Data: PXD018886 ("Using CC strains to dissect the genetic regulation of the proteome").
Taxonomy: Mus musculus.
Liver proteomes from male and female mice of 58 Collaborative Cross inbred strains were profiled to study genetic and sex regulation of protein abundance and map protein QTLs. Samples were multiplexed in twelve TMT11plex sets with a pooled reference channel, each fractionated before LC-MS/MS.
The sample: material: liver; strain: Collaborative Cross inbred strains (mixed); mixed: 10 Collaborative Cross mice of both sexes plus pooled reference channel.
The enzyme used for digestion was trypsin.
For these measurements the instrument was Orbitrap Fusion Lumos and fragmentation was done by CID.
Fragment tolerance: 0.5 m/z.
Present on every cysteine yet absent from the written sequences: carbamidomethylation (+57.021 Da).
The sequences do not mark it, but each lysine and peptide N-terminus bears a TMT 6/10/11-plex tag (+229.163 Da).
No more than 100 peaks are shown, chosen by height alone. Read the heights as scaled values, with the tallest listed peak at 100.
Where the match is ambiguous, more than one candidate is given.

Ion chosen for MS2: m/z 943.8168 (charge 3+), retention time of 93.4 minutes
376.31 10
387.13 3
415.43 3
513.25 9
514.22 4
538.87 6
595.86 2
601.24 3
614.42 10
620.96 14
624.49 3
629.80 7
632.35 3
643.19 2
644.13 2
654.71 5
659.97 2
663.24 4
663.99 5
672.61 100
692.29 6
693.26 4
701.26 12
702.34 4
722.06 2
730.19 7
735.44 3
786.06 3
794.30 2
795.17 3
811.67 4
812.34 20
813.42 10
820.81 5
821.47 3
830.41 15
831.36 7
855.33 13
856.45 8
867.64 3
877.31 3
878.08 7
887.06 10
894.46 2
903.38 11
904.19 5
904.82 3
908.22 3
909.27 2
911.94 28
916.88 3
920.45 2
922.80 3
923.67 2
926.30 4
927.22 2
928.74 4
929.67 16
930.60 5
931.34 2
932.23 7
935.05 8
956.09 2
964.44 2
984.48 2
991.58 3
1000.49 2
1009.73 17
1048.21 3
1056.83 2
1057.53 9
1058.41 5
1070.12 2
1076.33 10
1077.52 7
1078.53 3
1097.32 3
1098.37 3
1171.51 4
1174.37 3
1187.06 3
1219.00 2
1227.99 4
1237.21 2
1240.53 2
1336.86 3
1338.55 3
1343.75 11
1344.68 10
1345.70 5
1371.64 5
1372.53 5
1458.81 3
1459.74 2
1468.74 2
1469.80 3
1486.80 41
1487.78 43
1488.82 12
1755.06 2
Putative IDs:
#1 VEYAYSDNSLDPGLFVESTHK, 0.99
Formula: C122[13C]8H195N27[15N]2O41
Calculated monoisotopic mass: 2828.4274 Da
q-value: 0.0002
Protein match: Max-like protein X (Mlx, O08609)
Species: Mus musculus
Order not fixed by the main ion series: V1-A4, S6-D7, S9-L10, P12-L14
Fragment matches: 376.31 y1+, 513.25 y2+, 614.42 y3+, 701.26 y4+, 830.41 y5+, 929.67 y6+, 1076.33 y7+, 1343.75 y10+, 672.61 y10++, 1458.81 y11+, 887.06 y14++, 692.29 b4+, 855.33 b5+, 1057.53 b7+, 1171.51 b8+, 1371.64 b10+, 1486.80 b11+, 1000.49 b16++, 1240.53 b9-H2O+, 812.34 y5-H2O+ or b13-H2O++, 693.26 b4+ iso1, 702.34 y4+ iso1, 831.36 y5+ iso1, 856.45 b5+ iso1, 930.60 y6+ iso1, 1058.41 b7+ iso1, 1077.52 y7+ iso1, 1344.68 y10+ iso1, 1372.53 b10+ iso1, 1459.74 y11+ iso1, 1487.78 b11+ iso1